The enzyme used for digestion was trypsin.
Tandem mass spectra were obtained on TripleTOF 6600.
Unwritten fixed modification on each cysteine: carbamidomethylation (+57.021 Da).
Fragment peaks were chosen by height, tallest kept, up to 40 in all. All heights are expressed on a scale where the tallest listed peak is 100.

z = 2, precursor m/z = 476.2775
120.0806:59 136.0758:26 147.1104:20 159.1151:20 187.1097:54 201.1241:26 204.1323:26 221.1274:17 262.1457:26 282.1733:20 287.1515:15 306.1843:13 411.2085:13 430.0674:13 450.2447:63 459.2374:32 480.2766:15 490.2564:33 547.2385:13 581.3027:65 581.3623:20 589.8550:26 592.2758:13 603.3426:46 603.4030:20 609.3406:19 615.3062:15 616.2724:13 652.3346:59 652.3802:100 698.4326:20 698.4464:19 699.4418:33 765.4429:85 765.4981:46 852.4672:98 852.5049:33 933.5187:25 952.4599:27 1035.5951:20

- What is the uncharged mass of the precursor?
  950.540 Da, calculated as (m/z − 1.00728) × 2.

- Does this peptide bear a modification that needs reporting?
  No, none to report.

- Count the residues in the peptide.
  9 residues in total.

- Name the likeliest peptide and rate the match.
    VSLATYLGK | 0.95

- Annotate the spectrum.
  136.0758 is immonium Y; 147.1104 is y1; 159.1151 is a2; 187.1097 is b2; 204.1323 is y2; 282.1733 is b3-18; 480.2766 is y4; 765.4429 is y7; 852.4672 is y8

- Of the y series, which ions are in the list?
  y1, y2, y4, y7 and y8.